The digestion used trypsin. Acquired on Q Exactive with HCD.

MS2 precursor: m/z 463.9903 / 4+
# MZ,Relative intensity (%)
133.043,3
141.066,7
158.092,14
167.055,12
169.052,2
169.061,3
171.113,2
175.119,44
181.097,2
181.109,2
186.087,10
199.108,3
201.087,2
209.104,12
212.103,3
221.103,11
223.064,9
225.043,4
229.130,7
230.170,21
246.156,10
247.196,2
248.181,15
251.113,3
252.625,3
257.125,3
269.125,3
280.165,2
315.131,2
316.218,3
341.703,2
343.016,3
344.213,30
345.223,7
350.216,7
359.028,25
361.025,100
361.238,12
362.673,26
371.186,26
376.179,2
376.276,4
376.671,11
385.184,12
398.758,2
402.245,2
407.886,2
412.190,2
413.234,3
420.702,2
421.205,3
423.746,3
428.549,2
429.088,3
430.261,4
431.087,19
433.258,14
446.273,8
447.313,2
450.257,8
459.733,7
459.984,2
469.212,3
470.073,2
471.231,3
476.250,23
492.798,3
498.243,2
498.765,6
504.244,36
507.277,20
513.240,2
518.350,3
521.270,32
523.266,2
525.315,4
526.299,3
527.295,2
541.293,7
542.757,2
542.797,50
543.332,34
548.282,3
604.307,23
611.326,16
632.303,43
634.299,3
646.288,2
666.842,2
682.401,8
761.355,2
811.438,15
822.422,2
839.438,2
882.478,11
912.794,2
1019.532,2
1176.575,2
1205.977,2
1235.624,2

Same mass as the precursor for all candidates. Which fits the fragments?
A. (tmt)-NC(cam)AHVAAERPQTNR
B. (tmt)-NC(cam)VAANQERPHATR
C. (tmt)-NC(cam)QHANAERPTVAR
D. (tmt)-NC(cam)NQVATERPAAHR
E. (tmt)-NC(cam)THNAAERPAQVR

C = (tmt)-NC(cam)QHANAERPTVAR. Matched b and y ions per candidate: 3 for A, 3 for B, 16 for C, 3 for D and 5 for E.

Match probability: 0.99
Explained peaks: 542.797 (y10^2), 175.119 (y1), 632.303 (b3), 504.244 (b2), 344.213 (b1), 604.307 (a3), 476.250 (a2), 230.170 (whole tag), 507.277 (y9^2), 611.326 (y11^2), 811.438 (y7-17), 158.092 (y1-17), 385.184 (b4^2), 209.104 (HA internal), 376.671 (b4-17^2), 882.478 (y8-17), 186.087 (AN internal), 246.156 (y2), 682.401 (y6-17), 450.257 (y8^2), 446.273 (y4), 345.223 (y3), 229.130 (y2-17), 459.733 (precursor-17^4), 350.216 (y6^2), 498.765 (y9-17^2), 525.315 (y5-18), 469.212 (b6-17^2), 526.299 (y5-17), 471.231 (NAER internal), 257.125 (ANA internal), 316.218 (a1), 199.108 (PT internal), 133.043 (imm C(cam)), 171.113 (VA internal), 459.984 (precursor-17^4+i), 420.702 (b5^2), 181.097 (PT-18 internal), 513.240 (b7^2), 341.703 (y6-17^2), 666.842 (y12-17^2), 407.886 (y11^3), 315.131 (NAE internal), 201.087 (AE internal), 412.190 (b5-17^2), 376.179 (b4-18^2), 181.109 (HA-28 internal)